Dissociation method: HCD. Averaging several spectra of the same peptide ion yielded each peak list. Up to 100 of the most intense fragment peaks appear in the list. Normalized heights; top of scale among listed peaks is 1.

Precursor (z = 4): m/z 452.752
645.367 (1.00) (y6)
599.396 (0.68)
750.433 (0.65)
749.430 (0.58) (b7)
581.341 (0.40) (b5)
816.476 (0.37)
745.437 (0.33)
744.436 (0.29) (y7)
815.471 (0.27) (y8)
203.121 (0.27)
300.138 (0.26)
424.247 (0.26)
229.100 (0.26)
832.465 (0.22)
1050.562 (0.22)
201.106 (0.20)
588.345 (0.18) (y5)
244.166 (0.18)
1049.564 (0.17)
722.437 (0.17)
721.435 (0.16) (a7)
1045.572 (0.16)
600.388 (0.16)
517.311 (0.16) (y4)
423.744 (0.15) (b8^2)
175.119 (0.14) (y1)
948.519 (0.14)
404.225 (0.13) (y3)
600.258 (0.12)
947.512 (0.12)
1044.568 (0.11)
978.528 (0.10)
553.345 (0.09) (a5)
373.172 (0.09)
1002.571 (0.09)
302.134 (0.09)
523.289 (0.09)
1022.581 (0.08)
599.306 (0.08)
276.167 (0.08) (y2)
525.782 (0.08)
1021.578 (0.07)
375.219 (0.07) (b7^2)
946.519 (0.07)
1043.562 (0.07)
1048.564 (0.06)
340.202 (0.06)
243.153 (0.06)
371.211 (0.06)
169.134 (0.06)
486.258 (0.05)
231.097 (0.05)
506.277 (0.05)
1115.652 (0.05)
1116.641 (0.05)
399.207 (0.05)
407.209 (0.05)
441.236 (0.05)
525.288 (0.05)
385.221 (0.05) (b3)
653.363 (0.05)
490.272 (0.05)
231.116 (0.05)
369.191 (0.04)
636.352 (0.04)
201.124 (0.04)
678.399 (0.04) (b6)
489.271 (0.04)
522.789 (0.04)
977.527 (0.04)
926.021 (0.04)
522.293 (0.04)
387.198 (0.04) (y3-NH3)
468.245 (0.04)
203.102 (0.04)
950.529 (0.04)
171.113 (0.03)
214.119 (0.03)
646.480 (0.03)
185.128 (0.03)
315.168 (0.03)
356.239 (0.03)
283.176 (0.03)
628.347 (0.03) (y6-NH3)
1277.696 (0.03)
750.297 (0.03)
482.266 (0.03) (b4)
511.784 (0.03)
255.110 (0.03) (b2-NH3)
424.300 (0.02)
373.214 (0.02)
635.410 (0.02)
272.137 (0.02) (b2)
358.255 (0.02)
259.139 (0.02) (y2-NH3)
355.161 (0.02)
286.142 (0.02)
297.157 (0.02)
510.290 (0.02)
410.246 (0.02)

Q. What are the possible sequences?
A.
#1 DRLPVPAPM(+15.99)AVGAIQTR 0.99

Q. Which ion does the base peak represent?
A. It is y6 at m/z 645.367: the last 6 residues (GAIQTR), charge 1+.

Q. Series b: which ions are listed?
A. b2, b3, b4, b5, b6, b7 and b8.